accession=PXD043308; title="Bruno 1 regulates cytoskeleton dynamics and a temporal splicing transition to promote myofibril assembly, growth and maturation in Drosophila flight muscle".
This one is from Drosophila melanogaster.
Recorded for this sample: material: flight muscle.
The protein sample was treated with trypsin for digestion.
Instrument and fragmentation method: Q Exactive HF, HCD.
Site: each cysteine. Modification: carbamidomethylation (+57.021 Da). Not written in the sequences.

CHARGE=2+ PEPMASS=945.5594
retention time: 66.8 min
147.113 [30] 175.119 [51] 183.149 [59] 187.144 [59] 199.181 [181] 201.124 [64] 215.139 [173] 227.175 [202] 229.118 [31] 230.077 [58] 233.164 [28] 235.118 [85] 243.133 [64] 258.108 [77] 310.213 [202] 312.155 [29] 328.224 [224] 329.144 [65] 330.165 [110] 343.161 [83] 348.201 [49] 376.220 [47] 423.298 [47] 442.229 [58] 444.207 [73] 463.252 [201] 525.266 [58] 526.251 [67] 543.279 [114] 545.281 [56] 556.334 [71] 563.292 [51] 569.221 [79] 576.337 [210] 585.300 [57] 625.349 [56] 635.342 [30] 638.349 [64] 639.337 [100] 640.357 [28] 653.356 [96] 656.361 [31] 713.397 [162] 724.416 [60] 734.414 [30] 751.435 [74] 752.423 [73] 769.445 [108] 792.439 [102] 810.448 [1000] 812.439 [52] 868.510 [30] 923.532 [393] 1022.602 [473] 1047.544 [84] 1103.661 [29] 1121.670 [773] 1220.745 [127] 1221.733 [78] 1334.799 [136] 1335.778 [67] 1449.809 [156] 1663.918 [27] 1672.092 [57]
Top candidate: LLTLDNVVVLPHIGSATK
Chance of being right: 99%
Formula: C86H148N22O25
Theoretical neutral mass: 1889.0986 Da
Precursor mass error: +3.0 ppm
Intensity explained: 78%
Cleavages seen: 13 of 17
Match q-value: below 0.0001
Stretches of unproven order: G14-T17
Ions assigned: 810.448: y8 | 1121.670: y11 | 1022.602: y10 | 923.532: y9 | 328.224: b3 | 576.337: y6 | 227.175: b2 | 310.213: b3-H2O | 463.252: y5 | 199.181: a2 | 215.139: int LT | 713.397: y7 | 1449.809: y14 | 1220.745: y12 | 330.165: int TLD | 769.445: b7 | 792.439: y8-H2O | 653.356: b6-NH3 | 235.118: int PH | 343.161: int LDN | 751.435: b7-H2O | 752.423: b7-NH3 | 444.207: int TLDN | 556.334: b5 | 329.144: int DNV | 201.124: int LD-CO | 187.144: int LT-CO | 230.077: int DN | 442.229: int LDNV | 563.292: int PHIGSA | 348.201: int LPH | 423.298: b4-H2O | 229.118: int LD | 147.113: y1 | 868.510: b8 | 1103.661: y11-H2O | 312.155: int TLD-H2O